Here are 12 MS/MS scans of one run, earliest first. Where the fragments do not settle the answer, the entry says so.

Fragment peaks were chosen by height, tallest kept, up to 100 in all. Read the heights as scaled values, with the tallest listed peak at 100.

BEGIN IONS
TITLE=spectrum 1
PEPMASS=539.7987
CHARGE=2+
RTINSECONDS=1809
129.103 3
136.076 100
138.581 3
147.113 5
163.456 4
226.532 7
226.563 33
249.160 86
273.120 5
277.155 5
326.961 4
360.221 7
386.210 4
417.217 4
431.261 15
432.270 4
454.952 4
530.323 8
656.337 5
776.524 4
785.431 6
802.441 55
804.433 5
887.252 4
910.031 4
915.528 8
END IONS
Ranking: {"YIGSQVANVK": "99%"}
Matched intensity: 74%; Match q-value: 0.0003; Measured neutral mass: 1077.583 Da
Peak identities:
129.103 → y(1)-H2O
136.076 → imm(Y)
147.113 → y(1)
249.160 → a(2)
273.120 → int(GSQ)
277.155 → b(2)
360.221 → y(3)
431.261 → y(4)
802.441 → y(8)
915.528 → y(9)

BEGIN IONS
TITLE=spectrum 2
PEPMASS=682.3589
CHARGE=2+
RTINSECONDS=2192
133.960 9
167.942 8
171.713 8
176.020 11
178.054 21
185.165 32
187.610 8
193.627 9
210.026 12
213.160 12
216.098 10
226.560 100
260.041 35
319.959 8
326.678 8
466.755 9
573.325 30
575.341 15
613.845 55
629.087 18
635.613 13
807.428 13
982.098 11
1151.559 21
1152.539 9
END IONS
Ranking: {"IVSQEYAPEVTK": "90%"}
Matched intensity: 22%; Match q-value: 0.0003; Source protein: Uncharacterized protein (Ferpe_0022, H9U9J2); Protein positions: 707-718; Protein's organism: Fervidobacterium pennivorans; Measured neutral mass: 1362.703 Da
Peak identities:
185.165 → a(2)
213.160 → b(2)
573.325 → y(5)
807.428 → y(7)
1151.559 → y(10)

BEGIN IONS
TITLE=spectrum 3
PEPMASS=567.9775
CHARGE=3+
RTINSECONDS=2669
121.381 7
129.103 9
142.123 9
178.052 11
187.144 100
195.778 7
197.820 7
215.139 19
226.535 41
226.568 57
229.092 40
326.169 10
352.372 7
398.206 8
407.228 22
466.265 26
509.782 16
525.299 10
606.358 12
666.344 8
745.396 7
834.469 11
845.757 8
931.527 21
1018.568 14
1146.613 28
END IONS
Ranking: {"TINNIGASPLDAKPYK": "90%"}
Matched intensity: 63%; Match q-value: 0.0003; Source protein: Elongation factor G (Ferpe_0029, H9U9J8); Protein positions: 259-274; Protein's organism: Fervidobacterium pennivorans; Measured neutral mass: 1700.911 Da
Peak identities:
129.103 → y(1)-H2O
187.144 → a(2)
215.139 → b(2)
229.092 → int(NN)
326.169 → int(PLD)
407.228 → y(3)
466.265 → y(8)^2
509.782 → y(9)^2
525.299 → int(PLDAK)
606.358 → y(5)
834.469 → y(7)
931.527 → y(8)
1146.613 → y(11)

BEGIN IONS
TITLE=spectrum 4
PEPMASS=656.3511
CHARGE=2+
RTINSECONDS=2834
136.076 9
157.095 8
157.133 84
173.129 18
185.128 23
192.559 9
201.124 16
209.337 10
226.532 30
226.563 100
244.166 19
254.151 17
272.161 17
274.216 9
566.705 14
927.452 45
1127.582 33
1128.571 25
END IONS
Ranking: {"AISIYQQTYPK": "90%"}
Matched intensity: 58%; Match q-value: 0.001; Source protein: Amino acid/amide ABC transporter substrate-binding protein, HAAT family (Ferpe_0633, H9UB69); Protein positions: 293-303; Protein's organism: Fervidobacterium pennivorans; Measured neutral mass: 1310.688 Da
Peak identities:
136.076 → imm(Y)
157.133 → a(2)
173.129 → int(IS-CO)
185.128 → b(2)
201.124 → int(IS)
244.166 → y(2)
254.151 → b(3)-H2O
272.161 → b(3)
927.452 → y(7)
1127.582 → y(9)

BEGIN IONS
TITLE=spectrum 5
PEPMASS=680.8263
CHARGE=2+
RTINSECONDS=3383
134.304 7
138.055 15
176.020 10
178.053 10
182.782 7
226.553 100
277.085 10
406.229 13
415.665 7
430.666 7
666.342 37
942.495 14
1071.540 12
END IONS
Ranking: {"AAM[Oxidation]EYLPYTASK": "90%"}
Matched intensity: 31%; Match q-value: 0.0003; Source protein: Polyamine aminopropyltransferase (speE, H9UE58); Protein positions: 124-135; Protein's organism: Fervidobacterium pennivorans; Measured neutral mass: 1359.638 Da
Peak identities:
406.229 → y(4)
666.342 → y(6)
942.495 → y(8)
1071.540 → y(9)

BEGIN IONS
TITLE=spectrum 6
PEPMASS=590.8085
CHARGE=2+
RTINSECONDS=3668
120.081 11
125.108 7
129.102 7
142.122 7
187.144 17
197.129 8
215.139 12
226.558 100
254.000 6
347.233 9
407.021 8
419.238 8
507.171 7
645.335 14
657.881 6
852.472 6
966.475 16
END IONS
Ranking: {"TLEDGYELIK": "60%"}
Measured neutral mass: 1179.602 Da
Peak identities:
129.102 → y(1)-H2O
187.144 → a(2)
197.129 → b(2)-H2O
215.139 → b(2)
966.475 → y(8)

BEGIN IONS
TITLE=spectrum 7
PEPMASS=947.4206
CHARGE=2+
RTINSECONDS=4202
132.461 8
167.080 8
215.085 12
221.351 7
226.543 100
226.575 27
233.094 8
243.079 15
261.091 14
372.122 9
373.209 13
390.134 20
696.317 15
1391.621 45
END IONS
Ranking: {"EMEIPGGNWSGAYEPEK": "90%"}
Matched intensity: 46%; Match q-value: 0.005; Source protein: ABC-type dipeptide transport system, periplasmic component (Ferpe_1462, H9UDD8); Protein positions: 116-132; Protein's organism: Fervidobacterium pennivorans; Measured neutral mass: 1892.827 Da
Peak identities:
233.094 → a(2)
243.079 → b(2)-H2O
261.091 → b(2)
372.122 → b(3)-H2O
373.209 → y(3)
390.134 → b(3)
696.317 → y(13)^2
1391.621 → y(13)

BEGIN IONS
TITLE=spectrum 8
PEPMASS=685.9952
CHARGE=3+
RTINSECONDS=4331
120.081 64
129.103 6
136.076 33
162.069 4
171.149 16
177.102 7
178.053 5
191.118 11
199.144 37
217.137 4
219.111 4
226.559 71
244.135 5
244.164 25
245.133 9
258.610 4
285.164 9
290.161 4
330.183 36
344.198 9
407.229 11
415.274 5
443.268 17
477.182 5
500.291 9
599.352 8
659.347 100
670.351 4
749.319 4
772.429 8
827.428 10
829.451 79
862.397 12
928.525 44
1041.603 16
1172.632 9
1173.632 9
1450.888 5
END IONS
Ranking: {"FADKIGDDYGFGTYVYPK": "90%"}
Matched intensity: 24%; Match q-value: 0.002; Source protein: Glycoside hydrolase family 13 (Ferpe_1722, H9UE35); Protein positions: 440-457; Protein's organism: Fervidobacterium pennivorans; Measured neutral mass: 2054.964 Da
Peak identities:
120.081 → imm(F)
129.103 → y(1)-H2O
136.076 → imm(Y)
191.118 → a(2)
219.111 → b(2)
244.164 → y(2)
407.229 → y(3)
827.428 → y(7)
862.397 → b(8)
Probable co-eluting peptide: VVMLVGIPGTSAAR (2+), giving b(2) 199.144, b(3) 330.183, b(4) 443.268, y(7) 659.347, y(8) 772.429, y(9) 829.451, y(10) 928.525, y(11) 1041.603

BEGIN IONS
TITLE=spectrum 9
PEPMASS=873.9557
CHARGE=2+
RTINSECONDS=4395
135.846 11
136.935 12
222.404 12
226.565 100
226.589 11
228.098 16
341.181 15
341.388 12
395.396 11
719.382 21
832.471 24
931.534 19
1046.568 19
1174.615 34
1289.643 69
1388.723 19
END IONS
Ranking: {"LGSTVDGADVIYNIGPR": "90%"}
Matched intensity: 54%; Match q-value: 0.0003; Source protein: Uncharacterized protein (Ferpe_0022, H9U9J2); Protein positions: 828-844; Protein's organism: Fervidobacterium pennivorans; Measured neutral mass: 1745.897 Da
Peak identities:
341.181 → b(4)-H2O
719.382 → y(6)
832.471 → y(7)
931.534 → y(8)
1046.568 → y(9)
1174.615 → y(11)
1289.643 → y(12)
1388.723 → y(13)

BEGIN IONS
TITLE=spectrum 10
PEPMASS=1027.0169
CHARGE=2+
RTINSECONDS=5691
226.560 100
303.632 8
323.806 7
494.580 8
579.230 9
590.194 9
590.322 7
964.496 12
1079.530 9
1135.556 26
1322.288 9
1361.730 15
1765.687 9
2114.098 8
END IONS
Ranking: {"MNFDAIIIGGGPGGYVC[Carbamidomethyl]AIK": "90%"}
Matched intensity: 29%; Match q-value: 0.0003; Source protein: Dihydrolipoyl dehydrogenase (Ferpe_0825, H9UBP8); Protein positions: 1-20; Protein's organism: Fervidobacterium pennivorans; Measured neutral mass: 2052.019 Da
Peak identities:
579.230 → b(5)
590.322 → y(5)
964.496 → y(9)
1135.556 → y(12)
1361.730 → y(14)

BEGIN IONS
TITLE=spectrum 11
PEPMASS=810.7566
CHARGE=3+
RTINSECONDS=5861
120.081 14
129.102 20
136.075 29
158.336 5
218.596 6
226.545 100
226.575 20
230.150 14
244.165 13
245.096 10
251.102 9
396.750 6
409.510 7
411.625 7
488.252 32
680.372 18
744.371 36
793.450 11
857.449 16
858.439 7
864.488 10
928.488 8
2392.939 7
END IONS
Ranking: {"TKPLNYFQFLSYALGAQPM[Oxidation]PK": "90%"}
Matched intensity: 59%; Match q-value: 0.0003; Source protein: ABC-type dipeptide transport system, periplasmic component (Ferpe_0409, H9UAK6); Protein positions: 147-167; Protein's organism: Fervidobacterium pennivorans; Measured neutral mass: 2429.248 Da
Peak identities:
120.081 → imm(F)
129.102 → y(1)-H2O
136.075 → imm(Y)
230.150 → b(2)
244.165 → y(2)
245.096 → int(PM[Oxidation])
251.102 → int(SY)
488.252 → y(4)
680.372 → y(7)-CH4SO
744.371 → y(7)
793.450 → y(8)-CH4SO
857.449 → y(8)
864.488 → y(9)-CH4SO
928.488 → y(9)

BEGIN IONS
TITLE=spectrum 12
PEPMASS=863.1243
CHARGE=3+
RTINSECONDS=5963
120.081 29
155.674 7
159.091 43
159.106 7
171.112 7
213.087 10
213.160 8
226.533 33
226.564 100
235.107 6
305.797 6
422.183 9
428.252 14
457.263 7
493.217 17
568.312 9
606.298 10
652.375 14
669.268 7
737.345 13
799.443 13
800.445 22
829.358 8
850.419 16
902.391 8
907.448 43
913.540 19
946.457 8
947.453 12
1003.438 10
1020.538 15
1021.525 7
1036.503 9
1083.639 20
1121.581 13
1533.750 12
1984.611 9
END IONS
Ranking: {"VINTPGANSISVAELTIGLMIAC[Carbamidomethyl]SR": "90%"}
Matched intensity: 27%; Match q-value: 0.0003; Source protein: Phosphoglycerate dehydrogenase-like oxidoreductase (Ferpe_0341, H9UAD9); Protein positions: 89-113; Protein's organism: Fervidobacterium pennivorans; Measured neutral mass: 2586.351 Da
Peak identities:
213.160 → b(2)
422.183 → y(3)
428.252 → b(4)
457.263 → int(ELTI)
493.217 → y(4)
606.298 → y(5)
737.345 → y(6)
850.419 → y(7)
907.448 → y(8)
1020.538 → y(9)
1121.581 → y(10)

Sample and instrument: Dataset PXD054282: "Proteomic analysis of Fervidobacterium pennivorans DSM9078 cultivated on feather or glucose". Taxonomy: Fervidobacterium pennivorans DSM 9078. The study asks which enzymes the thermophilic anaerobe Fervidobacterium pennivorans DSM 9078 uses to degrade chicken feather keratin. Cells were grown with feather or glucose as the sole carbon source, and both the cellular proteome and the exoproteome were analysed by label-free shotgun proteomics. Experimental condition: strain: DSM 9078; genome: CP003260. Proteolysis was carried out with trypsin. Acquisition instrument: Orbitrap Exploris 480.